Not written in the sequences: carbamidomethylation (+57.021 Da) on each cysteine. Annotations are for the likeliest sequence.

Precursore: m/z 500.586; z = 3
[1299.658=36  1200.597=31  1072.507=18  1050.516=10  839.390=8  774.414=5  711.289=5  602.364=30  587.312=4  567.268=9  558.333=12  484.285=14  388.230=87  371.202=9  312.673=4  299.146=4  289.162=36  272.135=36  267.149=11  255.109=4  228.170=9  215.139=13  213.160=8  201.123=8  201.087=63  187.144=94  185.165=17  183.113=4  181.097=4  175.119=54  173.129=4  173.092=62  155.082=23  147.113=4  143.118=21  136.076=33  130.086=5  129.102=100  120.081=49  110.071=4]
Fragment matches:
  120.081 immonium F
  173.092 a_2
  175.119 y_1
  185.165 int. LV-CO
  187.144 int. TL-CO
  201.087 b_2
  213.160 int. LV
  215.139 int. TL
  228.170 int. VK
  272.135 y_2-NH3
  289.162 y_2
  371.202 y_3-NH3
  388.230 y_3
  484.285 y_4-NH3
  602.364 y_5
  774.414 y_7
  1072.507 y_9
  1200.597 y_10
  1299.658 y_11
Rank 1: AEVKFEGDTLVNR plus a sodium ion in place of a proton (+21.982 Da), site not determined
Assignment confidence: probable
Protein: Green fluorescent protein (GFP, P42212); Residues: 110-122; Organism: Aequorea victoria; Neutral mass: 1498.736 Da

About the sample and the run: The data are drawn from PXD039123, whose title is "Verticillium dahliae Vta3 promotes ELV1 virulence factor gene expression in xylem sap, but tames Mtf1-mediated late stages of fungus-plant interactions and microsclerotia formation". Species sampled: Verticillium dahliae JR2. The study examines how the transcription factor Vta3 of the tomato wilt fungus Verticillium dahliae controls virulence genes and the regulator Mtf1. For proteomics, GFP-Trap pull-downs from the wild type, a free-GFP strain and a Vta3-GFP strain tested whether Mtf1 co-purifies with Vta3. Sample conditions: strain: JR2; material: mycelium; medium: potato dextrose medium; time: 5 days growth; extract: GFP-Trap pull-down eluate. Digestion of the proteins employed trypsin. Which instrument? Q Exactive HF. Fragment m/z values are singly charged equivalents where a charge could be assigned, and as recorded otherwise.